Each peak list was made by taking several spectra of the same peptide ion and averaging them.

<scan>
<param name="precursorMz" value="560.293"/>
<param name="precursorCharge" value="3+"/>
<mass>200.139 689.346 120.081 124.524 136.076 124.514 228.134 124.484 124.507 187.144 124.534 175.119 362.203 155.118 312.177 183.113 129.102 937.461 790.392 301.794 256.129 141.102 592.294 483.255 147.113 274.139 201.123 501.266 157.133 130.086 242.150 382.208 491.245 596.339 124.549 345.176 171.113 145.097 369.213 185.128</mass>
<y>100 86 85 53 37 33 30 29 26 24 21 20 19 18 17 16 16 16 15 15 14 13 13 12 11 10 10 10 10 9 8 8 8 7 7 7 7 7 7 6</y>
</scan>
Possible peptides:
* NITATLQFTPTESQK | high
Modified residues: none
Calculated monoisotopic mass: 1677.8574 Da
Matched intensity: 56%
Order not shown by the fragments: N1-I2, T3-T5, L6-Q7, S13-Q14
Ion assignments: y1 = 147.113, y3 = 362.203, y4 = 491.245, y5 = 592.294, y6 = 689.346, y6++ = 345.176, y7 = 790.392, y8 = 937.461, b2 = 228.134, b5 = 501.266, y1-H2O = 129.102, y1-NH3 = 130.086, b4-H2O = 382.208, b5-H2O = 483.255, b6-H2O = 596.339, a2 = 200.139, int(LQ) = 242.150, int(TAT-H2O) = 256.129, int(TAT) = 274.139, imm(F) = 120.081

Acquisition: The sample is from Escherichia coli. The spectra were recorded with HCD fragmentation.